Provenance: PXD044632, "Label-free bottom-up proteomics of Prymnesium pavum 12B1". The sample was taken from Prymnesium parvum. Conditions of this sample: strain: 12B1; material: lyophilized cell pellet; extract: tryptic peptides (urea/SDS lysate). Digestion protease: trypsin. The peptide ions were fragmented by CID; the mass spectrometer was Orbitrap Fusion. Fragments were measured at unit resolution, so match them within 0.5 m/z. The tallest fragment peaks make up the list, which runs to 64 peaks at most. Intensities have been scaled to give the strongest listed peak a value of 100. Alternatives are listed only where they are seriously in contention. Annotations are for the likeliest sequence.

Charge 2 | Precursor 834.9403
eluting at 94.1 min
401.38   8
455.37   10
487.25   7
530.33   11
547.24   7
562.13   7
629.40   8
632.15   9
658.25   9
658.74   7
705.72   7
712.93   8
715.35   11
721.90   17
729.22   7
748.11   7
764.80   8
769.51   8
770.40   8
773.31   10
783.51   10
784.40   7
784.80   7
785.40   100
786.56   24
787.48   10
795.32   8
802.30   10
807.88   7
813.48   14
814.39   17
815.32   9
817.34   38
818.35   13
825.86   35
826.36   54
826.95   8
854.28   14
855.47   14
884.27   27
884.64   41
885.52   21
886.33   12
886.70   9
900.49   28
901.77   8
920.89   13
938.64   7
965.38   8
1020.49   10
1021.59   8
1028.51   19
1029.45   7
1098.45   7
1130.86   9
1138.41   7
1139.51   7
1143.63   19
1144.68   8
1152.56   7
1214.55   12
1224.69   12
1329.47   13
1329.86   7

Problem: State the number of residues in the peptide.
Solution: A total of 15 residues.

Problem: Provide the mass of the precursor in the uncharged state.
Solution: A neutral mass of 1667.866 Da follows from (m/z − 1.00728) × 2.

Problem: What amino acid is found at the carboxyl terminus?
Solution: Arginine (R).

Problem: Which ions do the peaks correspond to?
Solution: 401.38 (y(3)); 530.33 (y(4)); 785.40 (y(7)); 900.49 (y(8)); 1028.51 (y(9)); 1143.63 (y(10)); 1214.55 (y(11)); 1329.47 (y(12)); 721.90 (y(13) 2+); 455.37 (b(4)); 884.27 (b(8)); 1139.51 (b(11)); 712.93 (y(13)-H2O 2+); 1020.49 (b(10)-H2O); 769.51 (b(7) or y(14)-H2O 2+); 826.36 (parent-H2O 2+); 786.56 (y(7) 13C); 1029.45 (y(9) 13C); 1144.68 (y(10) 13C)

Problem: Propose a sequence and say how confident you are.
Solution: ILLDADQDPGTELLR
Conf.: 99%

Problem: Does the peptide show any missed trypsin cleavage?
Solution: None were missed.

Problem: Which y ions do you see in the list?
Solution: y3, y4, y7, y8, y9, y10, y11, y12 and y13.